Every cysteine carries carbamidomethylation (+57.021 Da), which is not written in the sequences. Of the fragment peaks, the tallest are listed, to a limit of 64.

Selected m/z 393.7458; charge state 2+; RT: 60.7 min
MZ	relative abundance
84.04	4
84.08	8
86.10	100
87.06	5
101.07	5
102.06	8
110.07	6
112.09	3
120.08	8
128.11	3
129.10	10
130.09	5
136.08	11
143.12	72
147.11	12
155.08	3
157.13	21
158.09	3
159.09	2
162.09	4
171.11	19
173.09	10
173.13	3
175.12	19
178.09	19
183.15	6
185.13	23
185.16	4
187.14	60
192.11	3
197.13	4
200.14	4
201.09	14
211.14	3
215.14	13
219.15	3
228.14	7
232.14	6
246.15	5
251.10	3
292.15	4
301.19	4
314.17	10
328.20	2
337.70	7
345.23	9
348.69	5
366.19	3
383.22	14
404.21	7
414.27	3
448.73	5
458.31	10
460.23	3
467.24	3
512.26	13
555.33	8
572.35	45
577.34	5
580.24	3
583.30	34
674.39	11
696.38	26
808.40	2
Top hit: TLNLIGR
How sure: 99%
Formula: C34H63N11O10; Mass error: +1.4 ppm; Backbone bonds with an ion: 5 of 6; Protein match: COP9 signalosome complex subunit 8 (101744476, A0A8R2HS66); Residues: 109-115; Protein's organism: Bombyx mori; Precursor neutral mass: 785.477 Da; Order taken from the database: T1-L2
Assigned peaks:
- y1, 175.12
- y2, 232.14
- y3, 345.23
- y4, 458.31
- y5, 572.35
- b2, 215.14
- y1-NH3, 158.09
- y3-NH3, 328.20
- y5-NH3, 555.33
- b2-H2O, 197.13
- a2, 187.14
- a3, 301.19
- immonium L/I, 86.10
- immonium N, 87.06
- immonium R-NH3, 112.09
Probable co-eluting peptide: AVLAELAEHAR, charge 3, m/z 393.89; its peaks: b2 171.11, y2 246.15, y3 383.22, y4 512.26, y5 583.30, y6 696.38

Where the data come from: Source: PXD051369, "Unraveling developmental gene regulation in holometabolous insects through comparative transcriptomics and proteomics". The sample is from Bombyx mori. Conditions of this sample: material: whole animal; time: pupa, day 3 post-pupation; stage: pupa. Digestion protease: trypsin. Which instrument and fragmentation? Orbitrap Exploris 480 and HCD.